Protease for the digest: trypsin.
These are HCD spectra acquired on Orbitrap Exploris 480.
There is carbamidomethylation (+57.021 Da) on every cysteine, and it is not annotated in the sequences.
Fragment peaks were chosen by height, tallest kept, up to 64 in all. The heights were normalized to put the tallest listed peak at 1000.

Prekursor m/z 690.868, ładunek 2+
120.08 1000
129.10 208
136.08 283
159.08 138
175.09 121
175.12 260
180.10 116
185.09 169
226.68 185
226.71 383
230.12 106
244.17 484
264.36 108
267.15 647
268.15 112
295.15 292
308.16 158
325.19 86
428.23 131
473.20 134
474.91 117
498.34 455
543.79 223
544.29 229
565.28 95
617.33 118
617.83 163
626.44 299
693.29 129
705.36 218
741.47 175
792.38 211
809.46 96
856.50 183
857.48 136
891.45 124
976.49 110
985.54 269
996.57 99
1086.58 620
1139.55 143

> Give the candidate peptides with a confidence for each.
FFTEDDKPLLR, 0.90

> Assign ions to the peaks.
120.08 imm F, 267.15 a2, 1086.58 y9, 498.34 y4, 626.44 y5, 295.15 b2, 985.54 y8, 175.12 y1, 544.29 y9++ 13C, 543.79 y9++, 856.50 y7, 741.47 y6, 617.83 y10++ 13C, 617.33 y10++

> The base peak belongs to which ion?
Identity of m/z 120.08: imm F - the immonium ion of phenylalanine.